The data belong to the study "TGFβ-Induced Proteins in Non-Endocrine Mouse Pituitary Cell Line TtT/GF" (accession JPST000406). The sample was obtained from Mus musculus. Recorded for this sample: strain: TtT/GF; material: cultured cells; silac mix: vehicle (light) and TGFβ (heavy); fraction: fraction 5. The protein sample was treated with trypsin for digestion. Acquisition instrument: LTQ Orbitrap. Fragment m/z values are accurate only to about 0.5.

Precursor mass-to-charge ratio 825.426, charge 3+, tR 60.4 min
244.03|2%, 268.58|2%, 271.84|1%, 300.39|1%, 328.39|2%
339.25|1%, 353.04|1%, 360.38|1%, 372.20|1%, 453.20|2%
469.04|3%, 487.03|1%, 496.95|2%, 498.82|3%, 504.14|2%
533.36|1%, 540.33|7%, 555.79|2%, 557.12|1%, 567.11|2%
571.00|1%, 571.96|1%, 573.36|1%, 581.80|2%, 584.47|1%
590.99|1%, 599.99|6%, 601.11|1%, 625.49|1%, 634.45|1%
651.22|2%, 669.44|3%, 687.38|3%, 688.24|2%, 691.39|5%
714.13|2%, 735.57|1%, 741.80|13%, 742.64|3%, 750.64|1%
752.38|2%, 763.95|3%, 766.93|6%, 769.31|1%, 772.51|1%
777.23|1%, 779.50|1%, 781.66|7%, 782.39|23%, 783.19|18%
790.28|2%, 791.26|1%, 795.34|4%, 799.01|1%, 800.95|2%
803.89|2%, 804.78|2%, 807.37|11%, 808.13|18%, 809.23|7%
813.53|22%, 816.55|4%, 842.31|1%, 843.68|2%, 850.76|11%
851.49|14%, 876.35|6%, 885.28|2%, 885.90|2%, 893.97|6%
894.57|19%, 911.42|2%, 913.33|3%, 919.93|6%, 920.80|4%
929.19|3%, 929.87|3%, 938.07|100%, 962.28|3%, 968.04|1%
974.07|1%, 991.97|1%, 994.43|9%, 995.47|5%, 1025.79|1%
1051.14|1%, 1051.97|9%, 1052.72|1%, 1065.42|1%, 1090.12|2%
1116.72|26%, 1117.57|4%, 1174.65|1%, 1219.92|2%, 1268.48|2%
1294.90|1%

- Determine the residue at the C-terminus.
  Arginine, written R.

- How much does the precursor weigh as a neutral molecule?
  2473.256 Da, the result of (m/z minus 1.00728) times 3.

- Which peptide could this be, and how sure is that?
  LEEDISSSMTNSTAASR[Label:13C(6)]PPVTLR[Label:13C(6)]
Assignment confidence: secure

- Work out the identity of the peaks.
  669.44 [b6-H2O+] | 687.38 [b6+] | 741.80 [y14++] | 807.37 [y15++] | 850.76 [y7+] | 893.97 [b17++] | 929.19 [y18-H2O++] | 938.07 [y18++] | 994.43 [y19++] | 1051.97 [y20++] | 1116.72 [y21++]